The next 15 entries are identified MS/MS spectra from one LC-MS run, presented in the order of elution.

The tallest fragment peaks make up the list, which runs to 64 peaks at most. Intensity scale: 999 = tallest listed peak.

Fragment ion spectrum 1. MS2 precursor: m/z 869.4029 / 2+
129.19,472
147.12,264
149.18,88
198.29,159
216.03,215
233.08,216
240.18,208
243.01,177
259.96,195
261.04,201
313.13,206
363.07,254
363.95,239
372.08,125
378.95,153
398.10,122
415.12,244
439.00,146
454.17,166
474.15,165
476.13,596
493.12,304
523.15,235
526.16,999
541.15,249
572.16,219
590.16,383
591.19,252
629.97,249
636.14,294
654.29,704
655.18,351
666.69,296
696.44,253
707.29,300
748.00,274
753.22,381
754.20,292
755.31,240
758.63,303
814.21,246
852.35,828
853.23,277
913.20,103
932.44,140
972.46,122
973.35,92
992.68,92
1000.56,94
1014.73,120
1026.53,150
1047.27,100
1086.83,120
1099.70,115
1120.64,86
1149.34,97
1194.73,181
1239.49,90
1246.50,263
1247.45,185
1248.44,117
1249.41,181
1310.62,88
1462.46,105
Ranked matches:
1. LESVNRDVSMDESEK (confidence 0.99)
PTMs: none
Molecular formula: C69H116N20O30S
Order not shown by the fragments: L1-E2, S3-D7, V8-S9, M10-D11
What each peak is: 129.19 = y1-H2O, 147.12 = y1, 243.01 = b2, 363.07 = y3, 474.15 = y4-H2O, 526.16 = b5-NH3, 590.16 = y5-NH3, 814.21 = b7, 1000.56 = b9, 1246.50 = b11, 1247.45 = b11 iso1, 1462.46 = b13

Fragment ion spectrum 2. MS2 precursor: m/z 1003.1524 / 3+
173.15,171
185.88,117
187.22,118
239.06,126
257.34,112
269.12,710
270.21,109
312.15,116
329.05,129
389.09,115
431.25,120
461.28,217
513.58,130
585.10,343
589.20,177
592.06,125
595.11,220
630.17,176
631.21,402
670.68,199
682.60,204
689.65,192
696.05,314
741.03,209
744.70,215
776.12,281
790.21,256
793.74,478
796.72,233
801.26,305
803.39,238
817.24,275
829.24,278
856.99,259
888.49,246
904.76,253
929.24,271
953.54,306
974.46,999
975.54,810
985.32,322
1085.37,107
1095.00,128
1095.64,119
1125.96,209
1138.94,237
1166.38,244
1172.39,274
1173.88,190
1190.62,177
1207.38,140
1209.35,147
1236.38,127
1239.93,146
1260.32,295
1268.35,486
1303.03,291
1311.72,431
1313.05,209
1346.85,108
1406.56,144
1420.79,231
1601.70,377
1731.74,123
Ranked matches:
1. NATVSGTTSSSDAVQPSASSPSLQSAAEKNK (confidence 0.90)
PTMs: none
Molecular formula: C121H203N37O52
Order not shown by the fragments: N1-A2, T3-V4, S10-Q15, P16-A18, P21-A26, A27-E28, K29-K31
What each peak is: 185.88 = b2, 269.12 = b3-H2O, 389.09 = y3, 589.20 = y5, 630.17 = y12(2+), 631.21 = b7, 801.26 = y16(2+) or b9-H2O, 1095.00 = y22(2+), 1138.94 = y23(2+), 1172.39 = y11, 1239.93 = y25(2+), 1268.35 = y26(2+), 1311.72 = y27(2+), 1346.85 = y13, 1406.56 = b15, 1601.70 = y16

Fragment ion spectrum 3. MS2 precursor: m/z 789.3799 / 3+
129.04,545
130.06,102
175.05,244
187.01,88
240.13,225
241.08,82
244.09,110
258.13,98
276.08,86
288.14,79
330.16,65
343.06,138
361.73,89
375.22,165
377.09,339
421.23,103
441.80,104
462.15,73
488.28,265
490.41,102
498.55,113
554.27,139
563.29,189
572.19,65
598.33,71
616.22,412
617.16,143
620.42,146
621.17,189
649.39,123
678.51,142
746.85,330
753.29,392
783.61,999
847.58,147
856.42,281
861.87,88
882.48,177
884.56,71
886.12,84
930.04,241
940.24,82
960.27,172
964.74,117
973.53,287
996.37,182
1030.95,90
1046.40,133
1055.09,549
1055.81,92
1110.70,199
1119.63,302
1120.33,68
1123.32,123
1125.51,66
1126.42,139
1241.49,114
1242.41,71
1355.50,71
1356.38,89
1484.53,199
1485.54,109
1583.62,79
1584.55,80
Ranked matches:
1. KEYSFKVEDDENEHQLSLR (confidence 0.99)
PTMs: none
Molecular formula: C102H156N28O37
Order not shown by the fragments: V7-E8, E11-E13
What each peak is: 175.05 = y1, 240.13 = b2-H2O, 258.13 = b2, 288.14 = y2, 375.22 = y3, 377.09 = y6(2+), 421.23 = b3, 441.80 = b7(2+) or y7(2+), 488.28 = y4, 563.29 = y9(2+), 598.33 = y5-H2O, 616.22 = y5, 617.16 = y5 iso1, 649.39 = y16(3+), 678.51 = y11(2+), 746.85 = y18(3+), 753.29 = y6, 783.61 = parent-H2O(3+), 847.58 = y14-H2O(2+), 856.42 = y14(2+), 882.48 = y7 or b7, 930.04 = y15(2+), 940.24 = b15(2+), 973.53 = y16(2+), 996.37 = y8 or b16(2+), 1030.95 = b17-H2O(2+), 1055.09 = y17(2+), 1110.70 = y18-H2O(2+), 1119.63 = y18(2+), 1125.51 = y9, 1126.42 = b9, 1241.49 = b10, 1242.41 = b10 iso1, 1355.50 = y11, 1484.53 = y12 or b12, 1583.62 = y13, 1584.55 = y13 iso1

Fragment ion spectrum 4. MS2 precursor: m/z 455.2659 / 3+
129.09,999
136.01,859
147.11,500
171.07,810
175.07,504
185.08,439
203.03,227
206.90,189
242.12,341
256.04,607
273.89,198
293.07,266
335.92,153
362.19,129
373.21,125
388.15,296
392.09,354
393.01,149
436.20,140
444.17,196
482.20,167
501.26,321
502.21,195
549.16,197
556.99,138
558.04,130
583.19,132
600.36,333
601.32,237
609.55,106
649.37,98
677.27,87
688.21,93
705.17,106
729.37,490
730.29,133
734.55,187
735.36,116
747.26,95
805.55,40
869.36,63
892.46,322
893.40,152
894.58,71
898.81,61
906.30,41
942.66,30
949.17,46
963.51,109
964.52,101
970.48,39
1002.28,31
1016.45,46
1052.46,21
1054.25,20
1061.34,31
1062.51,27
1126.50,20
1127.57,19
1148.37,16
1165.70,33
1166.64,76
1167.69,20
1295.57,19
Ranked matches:
1. VVDSAYEVIKLK (confidence 0.99)
PTMs: none
Molecular formula: C63H106N14O19
Order not shown by the fragments: D3-S4, K10-L11
What each peak is: 129.09 = y1-H2O, 136.01 = immonium Y, 147.11 = y1, 171.07 = a2, 242.12 = y2-H2O, 388.15 = y3, 444.17 = a5, 482.20 = y8(2+), 501.26 = y4, 583.19 = y10(2+), 600.36 = y5, 609.55 = b11(2+), 729.37 = y6, 730.29 = y6 iso1, 892.46 = y7, 893.40 = y7 iso1, 963.51 = y8, 1165.70 = y10

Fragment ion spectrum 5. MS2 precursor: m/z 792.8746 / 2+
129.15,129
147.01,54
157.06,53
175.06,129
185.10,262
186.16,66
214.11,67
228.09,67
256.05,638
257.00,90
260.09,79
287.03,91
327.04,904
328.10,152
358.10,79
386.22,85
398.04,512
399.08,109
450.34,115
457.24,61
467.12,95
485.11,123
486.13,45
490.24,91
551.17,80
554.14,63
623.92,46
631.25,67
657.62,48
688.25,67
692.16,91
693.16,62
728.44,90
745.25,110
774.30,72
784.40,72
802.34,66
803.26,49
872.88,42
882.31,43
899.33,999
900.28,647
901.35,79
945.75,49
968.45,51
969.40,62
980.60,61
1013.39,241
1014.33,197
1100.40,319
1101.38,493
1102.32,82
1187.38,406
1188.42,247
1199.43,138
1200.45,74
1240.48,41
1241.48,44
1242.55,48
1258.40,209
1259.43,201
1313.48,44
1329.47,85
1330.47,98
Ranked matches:
1. [Acetyl]-AAAAASSNPGGGPEMVR (confidence 0.99)
PTMs: acetylation on the N-terminus
Molecular formula: C64H105N21O24S
Order not shown by the fragments: A1-A2, P13-V16
What each peak is: 175.06 = y1, 185.10 = b2, 228.09 = a3, 256.05 = b3, 327.04 = b4, 398.04 = b5, 399.08 = b5 iso1, 450.34 = y9(2+), 457.24 = a6, 467.12 = b6-H2O, 485.11 = b6, 486.13 = b6 iso1, 551.17 = y11(2+), 554.14 = b7-H2O, 631.25 = y5, 688.25 = y6, 745.25 = y7, 802.34 = y8, 882.31 = y9-NH3, 899.33 = y9, 900.28 = y9 iso1, 1013.39 = y10, 1014.33 = y10 iso1, 1100.40 = y11, 1187.38 = y12, 1188.42 = y12 iso1, 1240.48 = y13-H2O, 1241.48 = y13-NH3, 1258.40 = y13, 1259.43 = y13 iso1, 1329.47 = y14

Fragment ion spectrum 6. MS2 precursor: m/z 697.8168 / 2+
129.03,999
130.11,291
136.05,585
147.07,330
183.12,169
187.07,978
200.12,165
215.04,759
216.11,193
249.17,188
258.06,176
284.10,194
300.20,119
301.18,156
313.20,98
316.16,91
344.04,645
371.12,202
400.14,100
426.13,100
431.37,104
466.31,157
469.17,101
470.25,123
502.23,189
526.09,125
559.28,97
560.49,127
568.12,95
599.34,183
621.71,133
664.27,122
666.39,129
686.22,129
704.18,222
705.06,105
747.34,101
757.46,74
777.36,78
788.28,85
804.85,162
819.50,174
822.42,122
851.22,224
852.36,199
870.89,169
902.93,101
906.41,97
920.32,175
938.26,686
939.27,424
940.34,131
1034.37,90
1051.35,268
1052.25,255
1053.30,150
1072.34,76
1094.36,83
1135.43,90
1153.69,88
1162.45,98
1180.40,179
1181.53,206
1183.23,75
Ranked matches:
1. DVELSFSDMSHK (confidence 0.99)
PTMs: none
Molecular formula: C59H91N15O22S
Order not shown by the fragments: D1-V2, S7-D8
What each peak is: 129.03 = y1-H2O, 147.07 = y1, 187.07 = a2, 215.04 = b2, 284.10 = y2, 344.04 = b3, 371.12 = y3, 426.13 = y7(2+), 502.23 = y4, 526.09 = b5-H2O or y9(2+), 686.22 = y6-H2O, 704.18 = y6, 705.06 = y6 iso1, 851.22 = y7, 920.32 = y8-H2O, 938.26 = y8, 939.27 = y8 iso1, 1034.37 = y9-NH3, 1051.35 = y9, 1162.45 = y10-H2O, 1180.40 = y10

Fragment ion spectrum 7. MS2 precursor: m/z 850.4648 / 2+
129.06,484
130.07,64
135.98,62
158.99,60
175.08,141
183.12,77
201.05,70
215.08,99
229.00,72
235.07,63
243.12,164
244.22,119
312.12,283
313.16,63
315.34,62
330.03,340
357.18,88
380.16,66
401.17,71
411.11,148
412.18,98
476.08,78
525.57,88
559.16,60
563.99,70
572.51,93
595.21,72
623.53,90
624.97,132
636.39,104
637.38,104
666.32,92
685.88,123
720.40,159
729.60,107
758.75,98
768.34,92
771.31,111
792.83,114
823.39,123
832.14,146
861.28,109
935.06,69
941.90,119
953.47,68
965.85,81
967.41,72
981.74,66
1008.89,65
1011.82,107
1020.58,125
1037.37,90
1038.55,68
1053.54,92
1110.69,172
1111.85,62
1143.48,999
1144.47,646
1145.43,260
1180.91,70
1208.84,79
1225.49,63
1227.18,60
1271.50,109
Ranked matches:
1. IESVKPADLGVDITSR (confidence 0.90)
PTMs: none
Molecular formula: C73H126N20O26
Order not shown by the fragments: I1-E2, P6-L9, G10-D12, I13-S15
What each peak is: 175.08 = y1, 215.08 = a2, 243.12 = b2, 312.12 = b3-H2O, 330.03 = b3, 401.17 = a4, 411.11 = b4-H2O, 476.08 = y4, 572.51 = y11(2+), 636.39 = b6-H2O or y12(2+), 685.88 = y13(2+), 729.60 = y14(2+), 823.39 = b8-NH3, 953.47 = b9, 1143.48 = y11, 1144.47 = y11 iso1, 1271.50 = y12

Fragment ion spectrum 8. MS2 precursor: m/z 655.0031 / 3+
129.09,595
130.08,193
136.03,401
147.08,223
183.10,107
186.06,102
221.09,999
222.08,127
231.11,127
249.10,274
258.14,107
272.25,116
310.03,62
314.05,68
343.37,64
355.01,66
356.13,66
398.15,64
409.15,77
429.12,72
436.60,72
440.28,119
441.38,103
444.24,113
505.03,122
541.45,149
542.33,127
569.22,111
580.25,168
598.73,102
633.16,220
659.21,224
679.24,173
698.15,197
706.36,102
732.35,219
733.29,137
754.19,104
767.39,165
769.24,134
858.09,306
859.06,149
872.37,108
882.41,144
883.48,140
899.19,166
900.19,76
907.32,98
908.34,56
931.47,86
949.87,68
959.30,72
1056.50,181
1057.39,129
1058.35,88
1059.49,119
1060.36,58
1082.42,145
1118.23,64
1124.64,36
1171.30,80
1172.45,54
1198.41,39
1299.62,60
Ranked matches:
1. TFTEGQKDPNIVQNLMK (confidence 0.99)
PTMs: none
Molecular formula: C85H139N23O28S
Order not shown by the fragments: T3-Q6, K7-D8, P9-I11, Q13-M16
What each peak is: 129.09 = y1-H2O, 147.08 = y1, 221.09 = a2, 231.11 = b2-H2O, 249.10 = b2, 633.16 = y5, 732.35 = y6, 858.09 = y15(2+), 907.32 = b8, 908.34 = b8 iso1, 931.47 = y16(2+), 1056.50 = y9, 1057.39 = y9 iso1, 1299.62 = y11

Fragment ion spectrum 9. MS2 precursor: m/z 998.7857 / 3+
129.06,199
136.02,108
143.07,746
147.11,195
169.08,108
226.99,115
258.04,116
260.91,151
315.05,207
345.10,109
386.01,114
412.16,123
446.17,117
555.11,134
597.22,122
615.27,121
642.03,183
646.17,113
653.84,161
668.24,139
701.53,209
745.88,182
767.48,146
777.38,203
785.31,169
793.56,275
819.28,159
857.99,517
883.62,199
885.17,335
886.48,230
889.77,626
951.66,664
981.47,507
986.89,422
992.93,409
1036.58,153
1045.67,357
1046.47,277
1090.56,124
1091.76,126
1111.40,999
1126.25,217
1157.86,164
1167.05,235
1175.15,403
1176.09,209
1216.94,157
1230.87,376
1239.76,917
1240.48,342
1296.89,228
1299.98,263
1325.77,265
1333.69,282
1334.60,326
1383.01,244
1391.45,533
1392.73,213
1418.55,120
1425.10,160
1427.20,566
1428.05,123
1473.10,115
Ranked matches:
1. AAADGMEQMEMDESRGGTGLRQYYLSK (confidence 0.99)
PTMs: none
Molecular formula: C123H196N36O45S3
Order not shown by the fragments: M11-D12, S14-S26
What each peak is: 129.06 = y1-H2O, 136.02 = immonium Y, 143.07 = b2, 147.11 = y1, 386.01 = b5, 646.17 = b7, 793.56 = y14(2+), 857.99 = y15(2+), 889.77 = y23(3+), 951.66 = y25(3+), 981.47 = y17(2+), 992.93 = parent-H2O(3+), 1036.58 = y18-H2O(2+), 1045.67 = y18(2+), 1111.40 = y19(2+), 1175.15 = y20(2+), 1239.76 = y21(2+), 1325.77 = y12-NH3, 1333.69 = y23(2+), 1391.45 = y24(2+), 1425.10 = b26(2+)

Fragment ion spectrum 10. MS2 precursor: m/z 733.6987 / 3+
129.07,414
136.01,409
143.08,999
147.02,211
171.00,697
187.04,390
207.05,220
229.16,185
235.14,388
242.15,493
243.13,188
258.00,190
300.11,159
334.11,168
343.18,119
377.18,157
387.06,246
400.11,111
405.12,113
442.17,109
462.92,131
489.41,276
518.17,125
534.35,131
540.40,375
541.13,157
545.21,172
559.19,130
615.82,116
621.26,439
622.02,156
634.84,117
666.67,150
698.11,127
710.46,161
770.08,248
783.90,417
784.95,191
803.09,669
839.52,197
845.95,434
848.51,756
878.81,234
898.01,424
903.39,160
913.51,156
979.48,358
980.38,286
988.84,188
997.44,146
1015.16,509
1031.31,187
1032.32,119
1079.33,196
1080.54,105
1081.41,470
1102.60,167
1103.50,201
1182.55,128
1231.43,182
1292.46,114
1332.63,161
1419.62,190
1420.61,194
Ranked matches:
1. GIAYVEFSTEAEANKALEEK (confidence 0.99)
PTMs: none
Molecular formula: C97H151N23O35
Order not shown by the fragments: G1-I2, Y4-V5, E12-A16, L17-E19
What each peak is: 129.07 = y1-H2O, 136.01 = immonium Y, 143.08 = a2, 147.02 = y1, 171.00 = b2, 242.15 = b3, 258.00 = y2-H2O, 377.18 = a4, 387.06 = b4-H2O or y3-H2O, 405.12 = y3 or b4, 518.17 = y4, 540.40 = b10-H2O(2+), 666.67 = y12(2+), 710.46 = y13(2+), 783.90 = y14(2+), 848.51 = y15(2+), 898.01 = y16(2+) or b17(2+), 979.48 = y17(2+), 1015.16 = y18(2+), 1031.31 = y9, 1032.32 = y9 iso1, 1102.60 = y10, 1231.43 = y11, 1332.63 = y12, 1419.62 = y13, 1420.61 = y13 iso1

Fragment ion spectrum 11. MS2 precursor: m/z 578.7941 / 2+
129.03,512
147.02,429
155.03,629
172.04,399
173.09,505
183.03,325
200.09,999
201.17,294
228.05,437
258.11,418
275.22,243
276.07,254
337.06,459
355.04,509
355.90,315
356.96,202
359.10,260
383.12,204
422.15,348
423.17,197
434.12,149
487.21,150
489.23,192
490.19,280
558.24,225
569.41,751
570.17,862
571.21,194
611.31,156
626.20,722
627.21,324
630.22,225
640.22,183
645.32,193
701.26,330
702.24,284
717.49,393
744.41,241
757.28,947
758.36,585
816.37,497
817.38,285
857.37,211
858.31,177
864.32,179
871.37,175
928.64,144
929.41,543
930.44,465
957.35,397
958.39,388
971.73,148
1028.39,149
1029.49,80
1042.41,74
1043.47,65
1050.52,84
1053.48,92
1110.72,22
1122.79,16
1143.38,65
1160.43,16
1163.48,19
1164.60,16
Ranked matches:
1. QASIMGFFQK (confidence 0.99)
PTMs: none
Molecular formula: C53H81N13O14S
Order not shown by the fragments: S3-I4, G6-F7
What each peak is: 129.03 = y1-H2O, 147.02 = y1, 172.04 = a2, 183.03 = b2-NH3, 200.09 = b2, 275.22 = y2, 383.12 = b4-NH3, 422.15 = y3, 626.20 = y5, 627.21 = y5 iso1, 757.28 = y6, 758.36 = y6 iso1, 864.32 = b8-H2O, 957.35 = y8, 1028.39 = y9, 1029.49 = y9 iso1

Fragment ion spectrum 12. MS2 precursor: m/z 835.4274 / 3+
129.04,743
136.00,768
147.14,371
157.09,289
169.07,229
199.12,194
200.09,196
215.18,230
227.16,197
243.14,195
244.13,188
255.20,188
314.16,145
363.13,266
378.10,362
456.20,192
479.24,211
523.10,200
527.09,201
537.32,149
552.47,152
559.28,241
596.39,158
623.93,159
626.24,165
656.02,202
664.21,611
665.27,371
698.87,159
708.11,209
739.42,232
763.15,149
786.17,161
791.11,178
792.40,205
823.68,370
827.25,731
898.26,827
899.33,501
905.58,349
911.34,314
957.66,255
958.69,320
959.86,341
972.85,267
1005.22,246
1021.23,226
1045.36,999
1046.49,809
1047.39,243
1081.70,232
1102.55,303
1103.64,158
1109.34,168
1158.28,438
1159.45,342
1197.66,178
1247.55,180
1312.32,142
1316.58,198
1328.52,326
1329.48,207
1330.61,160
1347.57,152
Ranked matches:
1. AIVKDVLDGYNGTIFAYGQTSSGK (confidence 0.99)
PTMs: none
Molecular formula: C112H174N28O37
Order not shown by the fragments: A1-D5, D8-G9, Y10-N11, G12-T13, G18-Q19, S21-G23
What each peak is: 129.04 = y1-H2O, 136.00 = immonium Y, 147.14 = y1, 157.09 = a2, 378.10 = y4, 456.20 = b9(2+), 479.24 = y5, 523.10 = y10(2+), 527.09 = b5, 626.24 = b6, 664.21 = y7, 739.42 = b7, 827.25 = y8, 898.26 = y9, 899.33 = y9 iso1, 911.34 = b9, 1045.36 = y10, 1046.49 = y10 iso1, 1158.28 = y11, 1159.45 = y11 iso1, 1316.58 = y13, 1328.52 = b13-H2O, 1329.48 = b13-H2O iso1

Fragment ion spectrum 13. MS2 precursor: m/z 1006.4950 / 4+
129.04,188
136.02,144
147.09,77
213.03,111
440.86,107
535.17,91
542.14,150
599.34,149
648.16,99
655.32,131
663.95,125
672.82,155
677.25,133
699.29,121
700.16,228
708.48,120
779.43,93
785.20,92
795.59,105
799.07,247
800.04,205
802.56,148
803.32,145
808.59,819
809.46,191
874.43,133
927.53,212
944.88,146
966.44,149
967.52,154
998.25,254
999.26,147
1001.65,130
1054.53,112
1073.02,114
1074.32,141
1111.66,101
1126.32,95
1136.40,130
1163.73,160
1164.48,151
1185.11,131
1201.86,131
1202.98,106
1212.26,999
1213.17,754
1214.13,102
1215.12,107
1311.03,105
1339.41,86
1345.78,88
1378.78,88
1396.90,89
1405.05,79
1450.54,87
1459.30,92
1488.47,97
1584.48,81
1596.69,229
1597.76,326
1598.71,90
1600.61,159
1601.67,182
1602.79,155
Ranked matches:
1. GRVQTPDMTTQEAANPPDTAMTLPSDSVINAHAIMTLK (confidence 0.90)
PTMs: none
Molecular formula: C169H280N48O59S3
Order not shown by the fragments: G1-T5, P6-Q11, A14-N15, P17-L23, P24-V28, I29-L37
What each peak is: 129.04 = y1-H2O, 147.09 = y1, 542.14 = b5, 672.82 = b12(2+), 708.48 = b13(2+), 799.07 = y15(2+), 808.59 = y23(3+), 1111.66 = y10, 1163.73 = y22(2+), 1212.26 = y23(2+), 1405.05 = y27(2+), 1596.69 = y15, 1600.61 = b15, 1601.67 = b15 iso1

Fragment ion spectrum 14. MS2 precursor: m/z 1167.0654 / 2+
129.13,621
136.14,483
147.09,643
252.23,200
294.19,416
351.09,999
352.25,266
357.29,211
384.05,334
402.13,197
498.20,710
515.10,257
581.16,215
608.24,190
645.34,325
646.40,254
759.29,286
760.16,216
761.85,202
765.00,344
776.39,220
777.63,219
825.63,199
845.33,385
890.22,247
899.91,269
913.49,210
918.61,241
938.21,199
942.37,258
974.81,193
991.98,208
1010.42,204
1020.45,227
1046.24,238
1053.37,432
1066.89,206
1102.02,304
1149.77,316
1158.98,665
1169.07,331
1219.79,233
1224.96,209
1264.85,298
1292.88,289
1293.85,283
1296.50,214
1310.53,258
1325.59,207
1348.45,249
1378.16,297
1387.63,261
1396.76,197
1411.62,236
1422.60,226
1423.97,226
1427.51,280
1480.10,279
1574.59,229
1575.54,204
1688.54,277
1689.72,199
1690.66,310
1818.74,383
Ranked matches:
1. LNSSIIYDRDFSYNFFGFK (confidence 0.99)
PTMs: none
Molecular formula: C111H153N25O31
Order not shown by the fragments: L1-N2, I6-D8, R9-S12
What each peak is: 129.13 = y1-H2O, 136.14 = immonium Y, 147.09 = y1, 294.19 = y2, 351.09 = y3, 352.25 = y3 iso1, 384.05 = b4-H2O, 402.13 = b4, 498.20 = y4, 515.10 = b5, 645.34 = y5, 759.29 = y6, 918.61 = b15(2+), 991.98 = b16(2+), 1020.45 = b17(2+), 1053.37 = y17(2+), 1158.98 = parent-NH3(2+), 1411.62 = b12, 1427.51 = y11, 1574.59 = b13, 1575.54 = b13 iso1, 1688.54 = b14 or y13-NH3, 1818.74 = y14

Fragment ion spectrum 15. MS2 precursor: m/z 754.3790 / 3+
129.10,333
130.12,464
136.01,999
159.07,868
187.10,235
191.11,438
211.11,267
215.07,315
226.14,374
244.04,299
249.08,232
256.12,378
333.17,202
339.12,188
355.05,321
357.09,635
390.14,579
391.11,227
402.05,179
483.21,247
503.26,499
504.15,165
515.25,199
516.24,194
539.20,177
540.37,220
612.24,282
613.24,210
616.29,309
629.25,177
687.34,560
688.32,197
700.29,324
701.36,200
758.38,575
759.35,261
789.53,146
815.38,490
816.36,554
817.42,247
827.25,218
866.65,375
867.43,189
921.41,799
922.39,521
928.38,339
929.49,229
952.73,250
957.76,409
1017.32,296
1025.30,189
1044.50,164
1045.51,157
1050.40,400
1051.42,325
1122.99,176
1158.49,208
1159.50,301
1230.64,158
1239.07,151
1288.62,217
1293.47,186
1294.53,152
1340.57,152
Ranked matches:
1. AALTPQEQEGWEYAALIGWK (confidence 0.99)
PTMs: none
Molecular formula: C105H153N25O31
Order not shown by the fragments: A1-L3, P5-E9, W19-K20
What each peak is: 136.01 = immonium Y, 159.07 = immonium W, 256.12 = b3, 333.17 = y2, 339.12 = b4-H2O, 357.09 = b4, 390.14 = y3, 503.26 = y4, 504.15 = y4 iso1, 616.29 = y5, 687.34 = y6, 688.32 = y6 iso1, 758.38 = y7, 759.35 = y7 iso1, 921.41 = y8, 922.39 = y8 iso1, 952.73 = y16(2+), 1025.30 = b10, 1050.40 = y9, 1051.42 = y9 iso1, 1293.47 = y11, 1294.53 = y11 iso1, 1340.57 = b12

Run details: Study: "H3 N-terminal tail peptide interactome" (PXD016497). Organism: Xenopus laevis. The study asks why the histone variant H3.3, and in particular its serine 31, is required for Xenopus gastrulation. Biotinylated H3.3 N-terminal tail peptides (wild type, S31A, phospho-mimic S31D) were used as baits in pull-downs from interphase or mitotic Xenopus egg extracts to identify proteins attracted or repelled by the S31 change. Recorded for this sample: material: egg extract; extract: biotinylated H3.3 N-terminal tail peptide pull-down, streptavidin beads. The protease here was trypsin. Which instrument and fragmentation? Orbitrap Fusion and HCD. Fragments were measured at unit resolution, so match them within 0.5 m/z.